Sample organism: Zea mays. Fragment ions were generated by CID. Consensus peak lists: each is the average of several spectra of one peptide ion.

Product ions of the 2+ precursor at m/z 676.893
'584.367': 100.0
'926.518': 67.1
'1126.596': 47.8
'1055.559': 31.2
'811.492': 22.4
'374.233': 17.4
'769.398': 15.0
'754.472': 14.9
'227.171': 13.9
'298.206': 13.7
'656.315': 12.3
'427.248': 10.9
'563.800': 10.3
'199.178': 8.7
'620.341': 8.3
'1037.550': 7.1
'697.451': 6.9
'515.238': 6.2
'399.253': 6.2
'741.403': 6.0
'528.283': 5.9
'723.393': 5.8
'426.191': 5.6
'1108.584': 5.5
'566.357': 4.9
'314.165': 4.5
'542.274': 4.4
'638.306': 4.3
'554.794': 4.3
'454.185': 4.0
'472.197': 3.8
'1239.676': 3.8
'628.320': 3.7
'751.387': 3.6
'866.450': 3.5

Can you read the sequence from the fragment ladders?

Precursor: m/z 676.893; charge: 2+; neutral mass: 1351.771 Da.

y ions: C-terminus first, starting mass water plus a proton (19.018):
y ion 374.233: +355.215 = a stretch that the mass alone does not identify
y ion 584.367: +210.134 = a gap that may be L/I + P (this step gives no order)
y ion 697.451: +113.084 = L/I
y ion 754.472: +57.021 = G
y ion 811.492: +57.020 = G
y ion 926.518: +115.026 = tentatively D
y ion 1055.559: +129.041 = E
y ion 1126.596: +71.037 = A
y ion 1239.676: +113.080 = L/I
Whole peptide (MH+) minus the last y ion: 113.10 = L/I

Reading the b ions from the N-terminus, with a proton (1.007) as the start:
b2 227.171: +226.164 = tentatively L/I + L/I
b3 298.206: +71.035 = A
b4 427.248: +129.042 = E
b5 542.274: +115.026 = tentatively D
b ion 656.315: +114.041 = tentatively N, or G + G
b ion 769.398: +113.083 = L/I
b ion 866.450: +97.052 = P

The complement of y 374.233 lies 113.10 from b 866.450: L/I

Combined: LLAE[gap 115.026]GGLPL[gap 355.215]. These steps give only the mass of each gap. L stands for leucine or isoleucine, which have the same mass.

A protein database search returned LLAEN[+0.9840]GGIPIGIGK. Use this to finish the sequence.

N[+0.9840] accounts for the 115.026 gap (calc. 115.027).
GIGK accounts for the 355.215 gap (calc. 355.222).
Whole peptide: calculated 1351.771 Da, measured 1351.771.

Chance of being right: 99%
What each peak is:
- 199.178: a2
- 227.171: b2
- 298.206: b3
- 314.165: int. LAE
- 374.233: y4
- 399.253: a4
- 427.248: b4
- 528.283: y11++
- 542.274: b5
- 554.794: y12-H2O++
- 563.800: y12++
- 584.367: y6
- 620.341: y13++
- 628.320: a7
- 638.306: b7-H2O
- 656.315: b7
- 697.451: y7
- 741.403: a8
- 751.387: b8-H2O
- 754.472: y8
- 769.398: b8
- 811.492: y9
- 866.450: b9
- 926.518: y10
- 1037.550: y11-H2O
- 1055.559: y11
- 1108.584: y12-H2O
- 1126.596: y12
- 1239.676: y13